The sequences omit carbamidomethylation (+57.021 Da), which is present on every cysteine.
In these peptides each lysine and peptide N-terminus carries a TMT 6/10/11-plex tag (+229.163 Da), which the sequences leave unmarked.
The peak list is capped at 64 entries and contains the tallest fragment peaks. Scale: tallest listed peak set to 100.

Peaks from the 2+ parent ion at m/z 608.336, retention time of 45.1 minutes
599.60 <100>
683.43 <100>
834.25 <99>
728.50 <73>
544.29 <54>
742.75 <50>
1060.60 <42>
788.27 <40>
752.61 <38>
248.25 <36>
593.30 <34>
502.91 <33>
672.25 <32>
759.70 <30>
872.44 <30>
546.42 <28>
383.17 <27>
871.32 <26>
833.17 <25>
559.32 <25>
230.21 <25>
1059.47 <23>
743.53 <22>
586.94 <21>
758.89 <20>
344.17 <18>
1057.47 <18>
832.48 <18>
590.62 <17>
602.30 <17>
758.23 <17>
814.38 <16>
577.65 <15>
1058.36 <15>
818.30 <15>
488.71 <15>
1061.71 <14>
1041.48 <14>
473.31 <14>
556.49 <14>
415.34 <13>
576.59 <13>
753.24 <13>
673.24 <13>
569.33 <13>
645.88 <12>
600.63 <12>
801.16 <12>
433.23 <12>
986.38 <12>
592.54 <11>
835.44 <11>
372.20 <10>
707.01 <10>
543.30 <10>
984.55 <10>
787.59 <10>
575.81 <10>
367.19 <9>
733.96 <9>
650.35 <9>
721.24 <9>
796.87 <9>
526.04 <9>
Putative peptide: NAQEAAGLGR
Certainty: 99%
Modifications: only the fixed ones
Elemental formula: C47[13C]4H87N16[15N]O17
Calculated mass: 1214.6570 Da
Share of listed intensity explained: 22%
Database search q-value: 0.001
From protein: V-type proton ATPase subunit D 1 (PAPYR_7189, A0ABQ8UDL9)
Measured neutral mass: 1214.657 Da
Cleavage: one end was not made by the enzyme
Fragment ions: 344.17 (b1); 415.34 (b2); 473.31 (y5); 543.30 (b3); 544.29 (y6); 599.60 (parent-H2O(2+)); 672.25 (b4); 814.38 (b6); 871.32 (b7); 872.44 (y9); 984.55 (b8); 1041.48 (b9)

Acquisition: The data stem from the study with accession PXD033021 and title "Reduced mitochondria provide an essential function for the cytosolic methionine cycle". The sample analysed here came from Paratrimastix pyriformis. The study maps the subcellular proteome of the free-living anaerobic flagellate Paratrimastix pyriformis, which has reduced mitochondria, using LOPIT. Differential centrifugation fractions were TMT-labelled, pooled into one multiplex and split into high-pH reversed-phase fractions, to assign proteins to organelles including those of one-carbon folate metabolism. Sample details: material: cells; tmt channels: differential centrifugation subcellular fractions (LOPIT). The proteins were cleaved with trypsin. Mass spectrometer Orbitrap Fusion, fragmentation CID. Fragment m/z values are accurate only to about 0.5.